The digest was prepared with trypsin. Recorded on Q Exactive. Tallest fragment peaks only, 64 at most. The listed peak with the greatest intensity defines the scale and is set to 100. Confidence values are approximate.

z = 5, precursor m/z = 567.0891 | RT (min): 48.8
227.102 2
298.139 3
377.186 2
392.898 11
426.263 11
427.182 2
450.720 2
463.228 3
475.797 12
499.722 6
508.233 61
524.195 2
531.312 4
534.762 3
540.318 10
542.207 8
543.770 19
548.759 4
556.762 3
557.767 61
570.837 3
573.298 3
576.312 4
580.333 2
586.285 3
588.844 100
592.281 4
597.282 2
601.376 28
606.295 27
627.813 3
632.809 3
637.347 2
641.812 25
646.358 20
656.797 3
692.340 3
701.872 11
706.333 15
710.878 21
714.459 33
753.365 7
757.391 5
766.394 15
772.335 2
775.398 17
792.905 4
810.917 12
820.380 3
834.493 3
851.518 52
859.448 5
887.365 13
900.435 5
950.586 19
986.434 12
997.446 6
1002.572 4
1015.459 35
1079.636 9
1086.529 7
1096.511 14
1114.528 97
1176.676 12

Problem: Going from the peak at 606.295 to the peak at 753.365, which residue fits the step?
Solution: The interval measures 147.070 and matches phenylalanine (F), residue mass 147.068.

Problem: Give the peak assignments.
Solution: 601.38 [y5] | 714.46 [y6 +L] | 851.52 [y7 +H] | 426.26 [y7^2] | 950.59 [y8 +V] | 475.80 [y8^2] | 1079.64 [y9 +E] | 540.32 [y9^2] | 1176.68 [y10 +P] | 588.84 [y10^2] | 392.90 [y10^3] | 646.36 [y11^2 +D] | 710.88 [y12^2 +E] | 775.40 [y13^2 +E] | 810.92 [y14^2 +A] | 859.45 [y15^2 +P] | 573.30 [y15^3] | 606.30 [b5] | 753.37 [b6 +F] | 377.19 [b6^2] | 900.44 [b7 +F] | 450.72 [b7^2] | 1015.46 [b8 +D] | 508.23 [b8^2] | 1114.53 [b9 +V] | 557.77 [b9^2] | 641.81 [b11^2 +PA] | 706.33 [b12^2 +E] | 834.49 [y7-NH3] | 531.31 [y9-H2O^2] | 580.33 [y10-NH3^2] | 637.35 [y11-H2O^2] | 701.87 [y12-H2O^2] | 766.39 [y13-H2O^2] | 997.45 [b8-H2O] | 499.72 [b8-NH3^2] | 1096.51 [b9-H2O] | 548.76 [b9-H2O^2] | 597.28 [b10-H2O^2] | 632.81 [b11-H2O^2] | 1086.53 [a9] | 227.10 [internal-PE] | 298.14 [internal-PAE] | 427.18 [internal-PAEE] | 463.23 [internal-PEVH] | 542.21 [internal-PAEED] | 576.31 [internal-PEVHL] | 772.34 [internal-PQDHFF]

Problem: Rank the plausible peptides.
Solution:
1. KPQDHFFDVPAEEDPEVHLGQLKR 99%

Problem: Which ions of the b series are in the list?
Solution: b5, b6, b7, b8, b9, b11 and b12.

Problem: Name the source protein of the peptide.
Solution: Protein kinase domain-containing protein (KY290_006585, A0ABQ7WHE7), residues 255 to 278; number of other genes with the same peptide: 3.